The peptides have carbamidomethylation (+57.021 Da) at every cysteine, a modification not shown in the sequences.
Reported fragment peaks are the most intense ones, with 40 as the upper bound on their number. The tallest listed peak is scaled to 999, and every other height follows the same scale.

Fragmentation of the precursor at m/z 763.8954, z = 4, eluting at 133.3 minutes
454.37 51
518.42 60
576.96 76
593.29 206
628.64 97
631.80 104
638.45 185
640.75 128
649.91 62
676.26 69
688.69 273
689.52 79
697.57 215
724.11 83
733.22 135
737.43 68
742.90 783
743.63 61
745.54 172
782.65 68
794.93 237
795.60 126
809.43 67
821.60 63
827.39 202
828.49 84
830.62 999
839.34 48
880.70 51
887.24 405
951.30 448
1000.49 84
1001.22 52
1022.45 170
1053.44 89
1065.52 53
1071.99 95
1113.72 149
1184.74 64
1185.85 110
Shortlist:
- VHETDTGSPEVQIAVLTAEINAVNEHLR[Label:13C(6)15N(4)]	fairly confident, 90%
Chemical formula: C124[13C]6H212N34[15N]4O46; Calculated mass: 3051.5501 Da; Precursor error: +0.8 ppm; Explained intensity: 73%; Cleavages seen: 9 of 27; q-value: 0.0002; Precursor neutral mass: 3051.552 Da
Peak assignments:
454.37 51 ?
518.42 60 ?
576.96 76 b11²⁺
593.29 206 ?
628.64 97 ?
631.80 104 ?
638.45 185 y11²⁺
640.75 128 b12²⁺
649.91 62 ?
676.26 69 ?
688.69 273 ?
689.52 79 ?
697.57 215 b13²⁺
724.11 83 b14-H2O²⁺
733.22 135 b14²⁺
737.43 68 ?
742.90 783 y20³⁺
743.63 61 ?
745.54 172 y13²⁺
782.65 68 b15²⁺
794.93 237 y14²⁺
795.60 126 ?
809.43 67 b8-H2O
821.60 63 y15-H2O²⁺
827.39 202 b8
828.49 84 b8 13C
830.62 999 y15²⁺
839.34 48 ?
880.70 51 ?
887.24 405 y16²⁺
951.30 448 y17²⁺
1000.49 84 y18²⁺
1001.22 52 ?
1022.45 170 ?
1053.44 89 b10
1065.52 53 ?
1071.99 95 ?
1113.72 149 y20²⁺
1184.74 64 ?
1185.85 110 y22²⁺

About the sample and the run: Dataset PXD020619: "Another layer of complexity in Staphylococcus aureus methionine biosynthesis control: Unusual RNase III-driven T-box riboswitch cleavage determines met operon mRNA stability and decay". The analysed material came from Staphylococcus aureus subsp. aureus str. Newman. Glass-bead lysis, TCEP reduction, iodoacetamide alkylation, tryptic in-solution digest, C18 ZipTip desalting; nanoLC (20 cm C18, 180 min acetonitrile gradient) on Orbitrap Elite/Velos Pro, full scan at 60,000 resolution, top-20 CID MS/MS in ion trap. The digesting enzyme was trypsin. Peptides were fragmented with CID. Fragment m/z values are accurate only to about 0.5.